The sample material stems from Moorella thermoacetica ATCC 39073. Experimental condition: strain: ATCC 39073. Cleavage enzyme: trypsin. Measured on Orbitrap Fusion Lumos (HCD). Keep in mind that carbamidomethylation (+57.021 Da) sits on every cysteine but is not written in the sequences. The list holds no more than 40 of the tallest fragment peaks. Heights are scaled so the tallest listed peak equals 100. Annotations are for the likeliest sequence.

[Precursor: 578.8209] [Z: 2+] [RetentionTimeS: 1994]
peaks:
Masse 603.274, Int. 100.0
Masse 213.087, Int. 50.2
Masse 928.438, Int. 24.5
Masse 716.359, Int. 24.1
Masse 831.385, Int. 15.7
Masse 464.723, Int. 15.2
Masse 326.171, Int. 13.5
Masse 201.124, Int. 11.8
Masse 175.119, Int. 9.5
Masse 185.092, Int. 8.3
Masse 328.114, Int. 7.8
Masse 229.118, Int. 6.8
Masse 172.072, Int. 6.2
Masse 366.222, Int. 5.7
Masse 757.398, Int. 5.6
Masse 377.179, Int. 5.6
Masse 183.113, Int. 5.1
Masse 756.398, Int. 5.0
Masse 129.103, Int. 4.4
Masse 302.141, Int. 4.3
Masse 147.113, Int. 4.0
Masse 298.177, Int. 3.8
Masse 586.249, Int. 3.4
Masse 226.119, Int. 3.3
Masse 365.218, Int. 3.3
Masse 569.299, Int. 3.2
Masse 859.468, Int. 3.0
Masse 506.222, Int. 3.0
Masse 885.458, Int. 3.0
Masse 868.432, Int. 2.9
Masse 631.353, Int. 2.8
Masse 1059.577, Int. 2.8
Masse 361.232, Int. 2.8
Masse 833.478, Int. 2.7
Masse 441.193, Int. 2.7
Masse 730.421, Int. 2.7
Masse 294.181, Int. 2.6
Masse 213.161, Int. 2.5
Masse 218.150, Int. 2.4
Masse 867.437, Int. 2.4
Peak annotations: y1 at 175.12, b2 at 185.09, b3 at 298.18, y6 at 631.35, y7 at 730.42, y8 at 859.47, y10 at 1059.58
Sequences that fit: {"PSLEVTGQAVR": "85%", "another sequence or form": "15%"}
Formula: C49H85N15O17; Intensity explained: 8%